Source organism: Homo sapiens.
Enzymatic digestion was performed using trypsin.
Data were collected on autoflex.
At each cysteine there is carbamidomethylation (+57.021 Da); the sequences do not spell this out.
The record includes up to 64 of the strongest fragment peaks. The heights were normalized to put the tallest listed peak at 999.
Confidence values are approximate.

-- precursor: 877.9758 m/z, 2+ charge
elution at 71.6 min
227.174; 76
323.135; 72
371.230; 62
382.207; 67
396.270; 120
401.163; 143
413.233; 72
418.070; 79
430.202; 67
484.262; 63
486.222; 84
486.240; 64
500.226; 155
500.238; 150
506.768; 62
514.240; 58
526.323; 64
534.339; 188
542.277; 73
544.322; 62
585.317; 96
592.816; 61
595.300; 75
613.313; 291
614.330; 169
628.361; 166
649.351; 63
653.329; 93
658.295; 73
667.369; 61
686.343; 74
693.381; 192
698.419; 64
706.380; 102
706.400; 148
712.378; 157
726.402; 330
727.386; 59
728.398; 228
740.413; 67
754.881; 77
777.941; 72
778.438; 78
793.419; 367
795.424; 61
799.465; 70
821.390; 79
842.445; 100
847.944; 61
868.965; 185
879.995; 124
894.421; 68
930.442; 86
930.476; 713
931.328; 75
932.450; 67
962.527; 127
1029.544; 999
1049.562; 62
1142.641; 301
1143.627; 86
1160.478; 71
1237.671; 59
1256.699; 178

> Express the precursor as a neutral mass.
1753.937 Da. Working: subtract the proton mass 1.00728 from the m/z, then multiply by 2.

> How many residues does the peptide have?
16 residues long.

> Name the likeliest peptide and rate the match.
AEVAELLVHSGDFLVR
Assignment confidence: 0.99
Competing matches: none close

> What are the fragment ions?
int. LL 227.174, b5 500.238, y9-17(2+) 506.768, y4 534.339, b6-18 595.300, b6 613.313, y11(2+) 628.361, y6 706.380, b7 726.402, y13(2+) 728.398, y14(2+) 777.941, y14(2+)+i 778.438, y7 793.419, y15(2+) 842.445, precursor-18(2+) 868.965, y8 930.476, b9 962.527, y9 1029.544, b10 1049.562, y10 1142.641

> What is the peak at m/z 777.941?
The ion observed at m/z 777.941 is y14(2+). It represents the last 14 residues (VAELLVHSGDFLVR), charge 2+.

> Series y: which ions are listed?
y4, y6, y7, y8, y9, y10, y11, y13, y14 and y15.